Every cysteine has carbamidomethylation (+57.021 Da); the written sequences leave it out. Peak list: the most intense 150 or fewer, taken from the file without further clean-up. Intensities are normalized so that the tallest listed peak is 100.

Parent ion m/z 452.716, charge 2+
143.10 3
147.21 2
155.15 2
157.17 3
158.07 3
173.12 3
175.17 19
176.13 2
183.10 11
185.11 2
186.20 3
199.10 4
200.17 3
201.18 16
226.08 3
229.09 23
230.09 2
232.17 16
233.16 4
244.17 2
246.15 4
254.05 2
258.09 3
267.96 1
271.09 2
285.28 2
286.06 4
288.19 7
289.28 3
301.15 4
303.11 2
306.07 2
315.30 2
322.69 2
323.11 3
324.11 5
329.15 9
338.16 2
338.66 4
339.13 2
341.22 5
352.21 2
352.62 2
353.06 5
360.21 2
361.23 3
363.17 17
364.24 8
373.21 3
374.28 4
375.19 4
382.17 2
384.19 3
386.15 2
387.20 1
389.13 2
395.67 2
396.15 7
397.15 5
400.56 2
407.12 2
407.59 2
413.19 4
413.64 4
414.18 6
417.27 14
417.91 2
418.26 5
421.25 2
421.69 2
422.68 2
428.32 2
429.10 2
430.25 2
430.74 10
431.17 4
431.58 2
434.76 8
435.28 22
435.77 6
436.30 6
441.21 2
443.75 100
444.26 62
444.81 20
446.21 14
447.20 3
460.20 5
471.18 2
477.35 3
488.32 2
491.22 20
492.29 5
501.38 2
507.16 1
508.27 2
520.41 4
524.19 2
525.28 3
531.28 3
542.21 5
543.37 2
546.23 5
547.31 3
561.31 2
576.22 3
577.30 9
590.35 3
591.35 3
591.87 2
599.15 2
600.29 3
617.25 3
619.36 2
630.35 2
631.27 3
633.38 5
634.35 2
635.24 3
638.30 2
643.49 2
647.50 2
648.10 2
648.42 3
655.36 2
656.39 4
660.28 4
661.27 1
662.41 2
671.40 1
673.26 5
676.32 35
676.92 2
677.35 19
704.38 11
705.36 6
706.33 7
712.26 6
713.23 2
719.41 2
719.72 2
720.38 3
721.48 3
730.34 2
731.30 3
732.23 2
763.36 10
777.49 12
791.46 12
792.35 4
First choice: LDGQQMGR
Certainty: 99%
Modifications: none
Intensity explained: 34%
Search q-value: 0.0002
Protein's organism: Prymnesium parvum
Order not shown by the fragments: none
Annotation:
  443.75 precursor-H2O++
  676.32 y6
  229.09 b2
  491.22 y4
  175.17 y1
  363.17 y3
  232.17 y2
  201.18 a2
  791.46 y7
  414.18 b4
  492.29 y4 isotope
  673.26 b6
  542.21 b5
  286.06 b3
  792.35 y7 isotope
  730.34 b7
  543.37 b5 isotope

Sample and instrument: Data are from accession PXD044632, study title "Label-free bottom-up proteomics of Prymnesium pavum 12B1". This sample is of Prymnesium parvum origin. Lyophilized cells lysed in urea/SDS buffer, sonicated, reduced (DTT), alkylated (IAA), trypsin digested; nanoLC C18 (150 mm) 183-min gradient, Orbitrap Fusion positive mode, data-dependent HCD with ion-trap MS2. Sample details: strain: 12B1; material: lyophilized cell pellet; extract: tryptic peptides (urea/SDS lysate). Digested with trypsin. MS instrument: Orbitrap Fusion | fragmentation: CID. MS2 resolution: low (0.5 m/z tolerance).